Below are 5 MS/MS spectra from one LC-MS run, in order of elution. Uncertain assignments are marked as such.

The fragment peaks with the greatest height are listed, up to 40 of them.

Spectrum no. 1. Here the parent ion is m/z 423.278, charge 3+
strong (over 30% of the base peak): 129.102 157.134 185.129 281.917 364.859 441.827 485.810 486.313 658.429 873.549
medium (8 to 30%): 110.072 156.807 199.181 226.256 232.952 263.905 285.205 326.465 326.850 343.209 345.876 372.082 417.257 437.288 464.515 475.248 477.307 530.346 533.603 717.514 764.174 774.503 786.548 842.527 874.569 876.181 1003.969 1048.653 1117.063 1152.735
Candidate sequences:
1. AIIPSKKLRNK (98%)
Calculated mass: 1266.8136 Da
Intensity explained: 49%
Bond coverage: 6 of 10
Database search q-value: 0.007
Order not shown by the fragments: A1-I2, S5-K6, R9-K11
Annotation: 129.102 -> y1-H2O; 157.134 -> a2; 185.129 -> b2; 417.257 -> y3; 437.288 -> y7 2+; 477.307 -> y8-NH3 2+; 485.810 -> y8 2+; 486.313 -> y8 2+ isotope; 530.346 -> y4; 658.429 -> y5; 873.549 -> y7

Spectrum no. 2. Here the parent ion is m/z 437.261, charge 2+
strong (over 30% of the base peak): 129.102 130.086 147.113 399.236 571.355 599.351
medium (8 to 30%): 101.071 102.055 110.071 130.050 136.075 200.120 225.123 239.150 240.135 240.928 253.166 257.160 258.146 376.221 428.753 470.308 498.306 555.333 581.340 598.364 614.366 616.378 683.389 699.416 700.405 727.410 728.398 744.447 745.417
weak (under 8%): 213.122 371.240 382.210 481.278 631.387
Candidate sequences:
1. KQALGGATK (90%)
Calculated mass: 872.5080 Da
Intensity explained: 57%
Bond coverage: 5 of 8
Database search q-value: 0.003
Order not shown by the fragments: A3-G5, A7-T8
Annotation: 101.071 -> immonium Q; 129.102 -> y1-H2O; 130.086 -> y1-NH3; 147.113 -> y1; 239.150 -> b2-H2O; 240.135 -> b2-NH3; 257.160 -> b2; 376.221 -> y4; 428.753 -> p-NH3 2+; 470.308 -> a5; 481.278 -> b5-NH3; 498.306 -> b5; 555.333 -> b6; 599.351 -> y7-H2O; 699.416 -> a8; 727.410 -> b8; 728.398 -> y8-NH3; 745.417 -> y8

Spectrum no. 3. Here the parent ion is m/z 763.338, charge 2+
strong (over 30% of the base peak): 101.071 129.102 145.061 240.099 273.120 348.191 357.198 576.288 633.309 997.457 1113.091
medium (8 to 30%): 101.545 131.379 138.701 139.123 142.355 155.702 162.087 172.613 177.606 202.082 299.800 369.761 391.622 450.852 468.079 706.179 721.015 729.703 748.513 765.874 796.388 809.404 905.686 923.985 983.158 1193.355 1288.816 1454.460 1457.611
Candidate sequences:
1. SGQQQSNYGPMKGGS (90%)
Calculated mass: 1524.6627 Da
Intensity explained: 41%
Bond coverage: 7 of 14
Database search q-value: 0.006
Order not shown by the fragments: S1-G2, S6-N7, P10-M11, K12-S15
Annotation: 101.071 -> immonium Q; 145.061 -> b2; 202.082 -> y3-H2O; 273.120 -> b3; 348.191 -> y4; 357.198 -> internal PMK; 576.288 -> y6; 633.309 -> y7; 796.388 -> y8; 997.457 -> y10

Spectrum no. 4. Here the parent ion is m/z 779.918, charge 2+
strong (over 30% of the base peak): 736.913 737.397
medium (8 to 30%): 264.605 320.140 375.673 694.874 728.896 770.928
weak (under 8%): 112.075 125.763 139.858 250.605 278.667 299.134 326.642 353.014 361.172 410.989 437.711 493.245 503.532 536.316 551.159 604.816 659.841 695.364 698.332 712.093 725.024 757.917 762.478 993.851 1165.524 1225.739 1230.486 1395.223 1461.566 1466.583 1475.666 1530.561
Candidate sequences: none found

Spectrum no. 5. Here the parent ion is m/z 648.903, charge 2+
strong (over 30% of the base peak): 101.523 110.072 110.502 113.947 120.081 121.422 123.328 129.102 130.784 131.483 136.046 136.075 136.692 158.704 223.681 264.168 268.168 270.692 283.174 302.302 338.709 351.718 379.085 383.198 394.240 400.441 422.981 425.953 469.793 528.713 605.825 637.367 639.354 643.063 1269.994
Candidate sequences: none found

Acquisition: Sampled organism(s): Homo sapiens. Sample conditions: material: peripheral blood mononuclear cells; clinical group: acute myeloid leukemia; extract: HLA-bound peptides (immunoprecipitation). The peptides under study were measured in the absence of a protease digestion step. For these spectra the fragmentation method was HCD.